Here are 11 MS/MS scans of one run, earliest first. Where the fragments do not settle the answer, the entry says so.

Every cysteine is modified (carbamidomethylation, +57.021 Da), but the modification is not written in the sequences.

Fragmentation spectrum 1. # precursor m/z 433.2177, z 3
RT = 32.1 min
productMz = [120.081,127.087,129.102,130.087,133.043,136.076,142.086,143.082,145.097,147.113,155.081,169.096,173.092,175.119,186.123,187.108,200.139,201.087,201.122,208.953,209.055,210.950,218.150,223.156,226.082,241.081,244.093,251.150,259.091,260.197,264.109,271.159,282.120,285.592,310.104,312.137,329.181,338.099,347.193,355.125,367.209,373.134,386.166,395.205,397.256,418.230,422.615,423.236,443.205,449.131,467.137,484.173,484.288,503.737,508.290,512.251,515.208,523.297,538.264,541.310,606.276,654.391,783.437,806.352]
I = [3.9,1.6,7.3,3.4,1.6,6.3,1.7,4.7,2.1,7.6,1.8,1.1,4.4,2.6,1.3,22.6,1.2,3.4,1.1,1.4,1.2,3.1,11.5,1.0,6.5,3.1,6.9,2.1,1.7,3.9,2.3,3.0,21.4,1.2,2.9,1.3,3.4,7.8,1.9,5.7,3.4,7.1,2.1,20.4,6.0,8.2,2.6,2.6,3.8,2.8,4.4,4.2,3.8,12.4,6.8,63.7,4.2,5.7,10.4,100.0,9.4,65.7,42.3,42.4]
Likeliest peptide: AAENEEIGSHIK, probability 99%
Monoisotopic mass: 1296.6310 Da | Precursor mass error: +0.2 ppm | Protein: Talin-1 (TLN1, Q9Y490) | Observed mass: 1296.631 Da
Peak identities:
129.102 y(1)-H2O
130.087 y(1)-NH3
143.082 b(2)
147.113 y(1)
173.092 AE-CO internal
201.087 AE internal
223.156 HI-CO internal
226.082 EN-H2O internal
241.081 EE-H2O internal
244.093 EN internal
251.150 HI internal
259.091 EE internal
260.197 y(2)
264.109 GSH-H2O internal
271.159 y(5)++
282.120 GSH internal
355.125 ENE-H2O internal
373.134 ENE internal
386.166 b(4)
395.205 IGSH internal
397.256 y(3)
484.288 y(4)
515.208 b(5)
523.297 y(5)-H2O
541.310 y(5)
654.391 y(6)
783.437 y(7)

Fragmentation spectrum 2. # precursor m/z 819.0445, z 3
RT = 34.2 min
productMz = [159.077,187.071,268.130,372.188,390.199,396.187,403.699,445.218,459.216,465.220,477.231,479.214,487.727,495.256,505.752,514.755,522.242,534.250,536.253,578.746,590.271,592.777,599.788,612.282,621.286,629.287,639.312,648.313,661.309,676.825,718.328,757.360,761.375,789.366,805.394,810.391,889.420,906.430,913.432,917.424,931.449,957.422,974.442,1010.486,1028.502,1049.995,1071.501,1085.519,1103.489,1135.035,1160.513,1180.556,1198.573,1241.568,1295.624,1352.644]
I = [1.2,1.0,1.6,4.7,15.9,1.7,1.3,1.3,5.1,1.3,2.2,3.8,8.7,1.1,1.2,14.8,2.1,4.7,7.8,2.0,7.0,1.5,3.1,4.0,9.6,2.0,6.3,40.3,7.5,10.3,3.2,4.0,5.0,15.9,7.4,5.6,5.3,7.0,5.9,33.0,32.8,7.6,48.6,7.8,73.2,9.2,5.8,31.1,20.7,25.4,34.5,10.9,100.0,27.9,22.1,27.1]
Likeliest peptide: GEP[+15.9949]GPQGHAGAQGPP[+15.9949]GP[+15.9949]P[+15.9949]GINGSP[+15.9949]GGK, probability 40%; alternatively something unlisted, probability 60%
Observed mass: 2454.112 Da
Peak identities:
159.077 a(2)
187.071 b(2)
268.130 P[+15.9949]GP internal
372.188 INGS internal
396.187 P[+15.9949]GPQ internal
479.214 b(11)-H2O++
505.752 y(11)-H2O++
514.755 y(11)++
590.271 P[+15.9949]GPQGH internal
599.788 y(13)++
629.287 b(14)++
639.312 y(14)-H2O++
648.313 y(14)++
676.825 y(15)++
957.422 b(11)-H2O
1010.486 y(11)-H2O
1028.502 y(11)
1049.995 y(23)++
1085.519 y(12)
1103.489 b(12)
1135.035 y(25)++
1160.513 b(13)
1180.556 y(13)-H2O
1198.573 y(13)
1295.624 y(14)
1352.644 y(15)

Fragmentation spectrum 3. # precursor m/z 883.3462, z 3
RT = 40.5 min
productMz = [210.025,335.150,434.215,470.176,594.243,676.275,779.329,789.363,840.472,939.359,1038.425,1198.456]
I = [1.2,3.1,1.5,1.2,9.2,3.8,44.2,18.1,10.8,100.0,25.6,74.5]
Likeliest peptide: KEN[+0.9840]SSEICSNNGECVCGQCVCR, probability 80%; alternatively something unlisted, probability 20%
Observed mass: 2647.017 Da
Peak identities:
335.150 y(2)
434.215 y(3)
470.176 y(7)++
594.243 y(4)
676.275 b(6)
779.329 y(6)
789.363 b(7)
939.359 y(7)
1038.425 y(8)
1198.456 y(9)

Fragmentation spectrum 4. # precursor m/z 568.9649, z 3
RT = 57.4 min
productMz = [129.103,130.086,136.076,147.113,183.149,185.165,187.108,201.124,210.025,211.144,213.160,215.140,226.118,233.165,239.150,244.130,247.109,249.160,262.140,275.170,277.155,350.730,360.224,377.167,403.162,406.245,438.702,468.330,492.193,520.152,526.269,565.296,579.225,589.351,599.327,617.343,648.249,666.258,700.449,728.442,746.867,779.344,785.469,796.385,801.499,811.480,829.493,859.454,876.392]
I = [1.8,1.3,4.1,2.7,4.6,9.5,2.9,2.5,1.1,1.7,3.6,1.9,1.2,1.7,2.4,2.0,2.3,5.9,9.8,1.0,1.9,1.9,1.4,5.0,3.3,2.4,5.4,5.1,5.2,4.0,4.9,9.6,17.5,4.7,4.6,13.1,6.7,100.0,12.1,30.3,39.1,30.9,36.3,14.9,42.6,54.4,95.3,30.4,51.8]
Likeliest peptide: LVVRPYTPISSDDDK, probability 99%
Monoisotopic mass: 1703.8730 Da | Precursor mass error: -0.1 ppm | Protein: NADH-cytochrome b5 reductase 3 (CYB5R3, P00387) | Observed mass: 1703.873 Da
Peak identities:
129.103 y(1)-H2O
130.086 y(1)-NH3
136.076 immonium Y
147.113 y(1)
183.149 PI-CO internal
185.165 a(2)
201.124 IS internal
211.144 PI internal
213.160 b(2)
244.130 y(2)-H2O
262.140 y(2)
377.167 y(3)
406.245 b(7)-H2O++
438.702 y(8)++
468.330 b(4)
492.193 y(4)
579.225 y(5)
648.249 y(6)-H2O
666.258 y(6)
700.449 a(6)
728.442 b(6)
746.867 y(13)++
779.344 y(7)
801.499 a(7)
811.480 b(7)-H2O
829.493 b(7)
876.392 y(8)

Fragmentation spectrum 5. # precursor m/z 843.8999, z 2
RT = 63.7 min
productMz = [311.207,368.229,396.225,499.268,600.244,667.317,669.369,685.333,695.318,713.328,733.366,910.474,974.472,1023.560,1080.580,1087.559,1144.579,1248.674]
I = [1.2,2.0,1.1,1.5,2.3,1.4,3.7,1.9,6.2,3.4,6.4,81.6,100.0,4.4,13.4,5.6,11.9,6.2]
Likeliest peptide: GEMGPAGIP[+15.9949]GAP[+15.9949]GLM[+15.9949]GAR, probability 40%; alternatively something unlisted, probability 60%
Observed mass: 1685.785 Da
Peak identities:
600.244 b(7)
669.369 y(7)-CH4SO
685.333 a(8)
695.318 b(8)-H2O
713.328 b(8)
733.366 y(7)
910.474 y(10)-CH4SO
974.472 y(10)
1023.560 y(11)-CH4SO
1080.580 y(12)-CH4SO
1087.559 y(11)
1144.579 y(12)
1248.674 y(14)-CH4SO

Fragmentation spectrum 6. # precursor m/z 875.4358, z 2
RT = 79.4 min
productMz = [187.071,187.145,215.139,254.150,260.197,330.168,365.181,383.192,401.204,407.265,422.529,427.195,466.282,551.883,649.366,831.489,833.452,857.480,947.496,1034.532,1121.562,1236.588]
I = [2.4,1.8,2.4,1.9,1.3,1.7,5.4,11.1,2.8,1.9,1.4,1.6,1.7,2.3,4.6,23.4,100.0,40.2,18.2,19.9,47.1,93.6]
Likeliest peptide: EGITLN[+0.9840]SSNPSGNAFLK, probability 90%
Monoisotopic mass: 1748.8581 Da | Precursor mass error: -0.6 ppm | Protein: Glutamyl aminopeptidase (ENPEP, Q07075) | Observed mass: 1748.857 Da
Peak identities:
187.071 b(2)
187.145 IT-CO internal
215.139 IT internal
260.197 y(2)
330.168 TLN[+0.9840] internal
383.192 b(4)-H2O
401.204 b(4)
407.265 y(3)
427.195 PSGNA internal
649.366 y(6)
833.452 y(8)
947.496 y(9)
1034.532 y(10)
1121.562 y(11)
1236.588 y(12)

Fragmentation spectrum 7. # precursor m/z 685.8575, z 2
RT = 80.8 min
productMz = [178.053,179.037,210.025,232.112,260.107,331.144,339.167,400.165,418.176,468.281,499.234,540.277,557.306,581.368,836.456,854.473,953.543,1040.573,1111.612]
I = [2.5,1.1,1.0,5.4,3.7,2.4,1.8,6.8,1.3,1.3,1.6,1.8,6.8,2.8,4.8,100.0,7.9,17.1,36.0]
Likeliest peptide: CVASVPSIPGLN[+0.9840]R, probability 80%; alternatively something unlisted, probability 20%
Observed mass: 1369.700 Da
Peak identities:
232.112 a(2)
260.107 b(2)
331.144 b(3)
400.165 b(4)-H2O
418.176 b(4)
499.234 b(5)-H2O
540.277 y(5)-NH3
557.306 y(5)
836.456 y(8)-H2O
854.473 y(8)
953.543 y(9)
1040.573 y(10)
1111.612 y(11)

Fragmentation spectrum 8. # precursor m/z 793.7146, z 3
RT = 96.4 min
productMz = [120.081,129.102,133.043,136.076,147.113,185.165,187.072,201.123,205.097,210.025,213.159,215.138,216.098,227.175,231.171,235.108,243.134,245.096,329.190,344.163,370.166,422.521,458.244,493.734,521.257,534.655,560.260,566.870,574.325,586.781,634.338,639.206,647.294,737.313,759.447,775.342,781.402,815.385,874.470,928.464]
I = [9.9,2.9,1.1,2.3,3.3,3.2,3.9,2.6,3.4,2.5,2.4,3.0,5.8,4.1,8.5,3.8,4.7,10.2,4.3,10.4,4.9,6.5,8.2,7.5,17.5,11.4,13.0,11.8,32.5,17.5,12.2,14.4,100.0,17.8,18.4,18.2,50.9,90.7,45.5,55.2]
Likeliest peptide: FGAFHSPALEDADFDGKPM[+15.9949]VLV, probability 50%; alternatively FGAFHSPALEDADFDGKP[+15.9949]MVLV, probability 40%
These differ only in where the modification sits.
Protein: EH domain-containing protein 2 (EHD2, Q9NZN4) | Observed mass: 2378.122 Da
Peak identities for the first candidate:
120.081 immonium F
187.072 DA internal
205.097 b(2)
213.159 y(2)-H2O
215.138 LE-CO internal
231.171 y(2)
243.134 LE internal
245.096 PM[+15.9949] internal
344.163 PM[+15.9949]V internal
560.260 b(5)
574.325 y(5)
586.781 b(11)++
647.294 b(6)
759.447 y(7)
815.385 b(8)
874.470 y(8)
928.464 b(9)

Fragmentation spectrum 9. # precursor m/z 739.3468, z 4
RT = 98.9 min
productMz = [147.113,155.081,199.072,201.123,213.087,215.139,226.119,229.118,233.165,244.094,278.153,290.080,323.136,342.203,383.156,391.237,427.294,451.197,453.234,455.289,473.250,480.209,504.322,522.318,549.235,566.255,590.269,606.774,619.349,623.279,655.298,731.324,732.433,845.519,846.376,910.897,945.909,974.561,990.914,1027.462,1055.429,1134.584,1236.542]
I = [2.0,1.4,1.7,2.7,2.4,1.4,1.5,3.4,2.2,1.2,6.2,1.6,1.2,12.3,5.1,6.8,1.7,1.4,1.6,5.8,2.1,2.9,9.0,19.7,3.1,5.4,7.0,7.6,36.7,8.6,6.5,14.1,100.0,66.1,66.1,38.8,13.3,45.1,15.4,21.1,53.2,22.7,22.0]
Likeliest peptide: GPEGPQGPP[+15.9949]GHQGPP[+15.9949]GPDECEILDIIMK, probability 65%; alternatively something unlisted, probability 35%
Observed mass: 2953.358 Da
Peak identities:
147.113 y(1)
155.081 b(2)
201.123 LD-CO internal
213.087 PD internal
226.119 PQ internal
229.118 LD internal
278.153 y(2)
290.080 EC internal
323.136 b(4)-H2O
342.203 ILD internal
383.156 P[+15.9949]GPD internal
391.237 y(3)
455.289 ILDI internal
480.209 PP[+15.9949]GPD internal
504.322 y(4)
549.235 b(6)-NH3
566.255 b(6)
590.269 PP[+15.9949]GHQG internal
606.774 b(13)++
619.349 y(5)
623.279 b(7)
655.298 b(14)++
731.324 b(16)-H2O++
732.433 y(6)
845.519 y(7)
846.376 b(18)++
910.897 b(19)++
974.561 y(8)
990.914 b(20)++
1027.462 b(11)
1055.429 b(21)++
1134.584 y(9)

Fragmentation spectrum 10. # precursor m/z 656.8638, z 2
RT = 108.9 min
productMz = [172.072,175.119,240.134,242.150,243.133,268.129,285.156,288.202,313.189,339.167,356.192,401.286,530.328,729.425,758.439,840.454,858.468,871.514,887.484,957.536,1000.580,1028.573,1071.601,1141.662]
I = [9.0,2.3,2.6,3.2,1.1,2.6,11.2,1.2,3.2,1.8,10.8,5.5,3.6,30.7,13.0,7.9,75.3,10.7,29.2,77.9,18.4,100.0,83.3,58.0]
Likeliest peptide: [+43.0058]-QIAVEAQEILR, probability 75%; alternatively something unlisted, probability 25%
Observed mass: 1311.713 Da
Peak identities:
172.072 b(1)
175.119 y(1)
243.133 EI internal
268.129 b(2)-NH3
285.156 b(2)
288.202 y(2)
339.167 b(3)-NH3
356.192 b(3)
401.286 y(3)
530.328 y(4)
729.425 y(6)
840.454 y(7)-H2O
858.468 y(7)
957.536 y(8)
1028.573 y(9)
1141.662 y(10)

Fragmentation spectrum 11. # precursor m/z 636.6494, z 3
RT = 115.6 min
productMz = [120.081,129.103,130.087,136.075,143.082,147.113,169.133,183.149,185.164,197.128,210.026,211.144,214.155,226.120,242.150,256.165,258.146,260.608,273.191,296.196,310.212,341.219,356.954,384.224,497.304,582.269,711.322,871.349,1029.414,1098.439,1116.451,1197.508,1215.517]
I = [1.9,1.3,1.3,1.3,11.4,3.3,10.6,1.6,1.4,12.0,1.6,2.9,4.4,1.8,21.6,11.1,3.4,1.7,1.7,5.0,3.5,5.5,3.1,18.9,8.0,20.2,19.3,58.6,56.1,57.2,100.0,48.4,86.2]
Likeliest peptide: [+43.0058]-VLQLPVVSGTCECFQK, probability 75%; alternatively something unlisted, probability 25%
Observed mass: 1906.926 Da
Peak identities:
120.081 immonium F
129.103 y(1)-H2O
130.087 y(1)-NH3
143.082 b(1)
147.113 y(1)
169.133 PV-CO internal
183.149 LP-CO internal
197.128 PV internal
211.144 LP internal
214.155 LQ-CO internal
242.150 LQ internal
256.165 b(2)
258.146 y(2)-NH3
296.196 PVV internal
310.212 LPV internal
384.224 b(3)
497.304 b(4)
582.269 y(4)
711.322 y(5)
871.349 y(6)
1029.414 y(8)
1098.439 y(9)-H2O
1116.451 y(9)
1197.508 y(10)-H2O
1215.517 y(10)

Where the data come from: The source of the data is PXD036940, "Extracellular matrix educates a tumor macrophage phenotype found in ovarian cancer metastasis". The sample was obtained from Homo sapiens. The study asks whether the tumor extracellular matrix directly educates tumor-associated macrophage phenotypes in ovarian cancer omental metastasis. Patient metastatic tissues were decellularized, and their ECM composition was profiled by ECM-focused proteomics; these profiles were grouped into ECM composition groups and related to disease score and immune cell counts. Monocytes were then cultured on the decellularized tissues. Conditions of this sample: clinical group: ovarian cancer metastasis; extract: ECM enrichment, urea solubilization, trypsin digest. Protease used: trypsin. Spectra from Q Exactive.